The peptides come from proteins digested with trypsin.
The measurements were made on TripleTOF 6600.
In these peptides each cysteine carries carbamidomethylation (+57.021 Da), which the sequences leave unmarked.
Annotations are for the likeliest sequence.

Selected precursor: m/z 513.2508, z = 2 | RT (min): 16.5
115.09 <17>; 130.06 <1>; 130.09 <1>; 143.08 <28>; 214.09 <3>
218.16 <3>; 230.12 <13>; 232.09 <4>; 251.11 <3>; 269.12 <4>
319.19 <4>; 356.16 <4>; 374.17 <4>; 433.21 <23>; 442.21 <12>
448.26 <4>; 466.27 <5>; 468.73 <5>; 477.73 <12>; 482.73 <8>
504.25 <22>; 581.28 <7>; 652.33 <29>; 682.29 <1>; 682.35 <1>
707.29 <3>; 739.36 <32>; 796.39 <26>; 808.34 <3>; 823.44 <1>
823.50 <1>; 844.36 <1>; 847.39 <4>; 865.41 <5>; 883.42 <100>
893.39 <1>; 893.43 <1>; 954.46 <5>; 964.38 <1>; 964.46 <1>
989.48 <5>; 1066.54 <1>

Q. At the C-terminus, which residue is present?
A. Lysine, i.e. K.

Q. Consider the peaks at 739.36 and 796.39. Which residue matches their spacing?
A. Difference 57.03, in line with glycine (G) (residue mass 57.02).

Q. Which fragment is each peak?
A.
* 319.19 = y3 +TAK
* 466.27 = y4 +F
* 581.28 = y5 +D
* 652.33 = y6 +A
* 739.36 = y7 +S
* 796.39 = y8 +G
* 883.42 = y9 +S
* 442.21 = y9^2
* 954.46 = y10 +A
* 477.73 = y10^2
* 143.08 = b2 +AA
* 230.12 = b3 +S
* 374.17 = b5 +GS
* 707.29 = b8 +ADF
* 808.34 = b9 +T
* 130.09 = y1-NH3
* 865.41 = y9-H2O
* 433.21 = y9-H2O^2
* 468.73 = y10-H2O^2
* 269.12 = b4-H2O
* 356.16 = b5-H2O
* 115.09 = a2
* 504.25 = precursor-H2O^2
* 232.09 = internal-SGS

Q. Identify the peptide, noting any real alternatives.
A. AASGSADFTAK
Match probability: 99%

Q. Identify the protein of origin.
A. Serine-threonine kinase receptor-associated protein (CEY00_Acc22227, A0A2R6PSV5), residues 76 to 86; it is shared, with other genes numbering 1.

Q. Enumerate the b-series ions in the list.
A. b2, b3, b5, b8 and b9.

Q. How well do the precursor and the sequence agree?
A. The m/z calculates to 513.2485, so the error is +4.4 ppm.